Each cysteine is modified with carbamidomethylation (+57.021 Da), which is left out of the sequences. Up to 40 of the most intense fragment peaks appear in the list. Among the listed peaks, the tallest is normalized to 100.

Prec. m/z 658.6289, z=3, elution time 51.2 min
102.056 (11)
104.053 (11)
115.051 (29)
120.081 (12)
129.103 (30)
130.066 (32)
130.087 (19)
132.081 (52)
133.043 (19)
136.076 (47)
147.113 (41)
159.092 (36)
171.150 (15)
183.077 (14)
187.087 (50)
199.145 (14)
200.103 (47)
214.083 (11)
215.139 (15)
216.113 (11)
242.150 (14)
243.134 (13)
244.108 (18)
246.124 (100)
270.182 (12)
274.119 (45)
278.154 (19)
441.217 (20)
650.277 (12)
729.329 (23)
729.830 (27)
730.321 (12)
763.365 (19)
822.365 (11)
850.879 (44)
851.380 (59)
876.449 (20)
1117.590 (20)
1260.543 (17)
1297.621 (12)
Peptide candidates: {"SWGWCTQQD[Methyl]RVDYMK": "very low, 35%", "SWGWCTQQDRVD[Methyl]YMK": "very low, 35%", "SWGWCTQQDR[Methyl]VDYMK": "very low, 20%"}
Observed mass: 1972.865 Da
Fragment matches under the best match: immonium M (104.05); y1-H2O (129.10); y1-NH3 (130.09); immonium C(cam) (133.04); immonium Y (136.08); y1 (147.11); immonium W (159.09); internal WG-CO (216.11); internal WG (244.11); a2 (246.12); b2 (274.12); y2 (278.15); y3 (441.22); y11++ (729.33); y11++ M+1 (729.83); y12++ (822.37); y13++ (850.88); y13++ M+1 (851.38); y10 (1297.62)

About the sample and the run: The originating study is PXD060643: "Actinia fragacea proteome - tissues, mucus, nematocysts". The sample derives from Actinia fragacea. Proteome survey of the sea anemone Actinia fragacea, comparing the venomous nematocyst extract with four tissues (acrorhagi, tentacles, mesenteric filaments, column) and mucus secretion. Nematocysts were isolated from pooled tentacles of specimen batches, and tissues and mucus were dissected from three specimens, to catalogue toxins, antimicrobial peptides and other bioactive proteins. Sample details: extract: SDT buffer protein extract, trypsin digest. Digestion of the proteins employed trypsin. MS/MS on Q Exactive HF, fragmentation by HCD.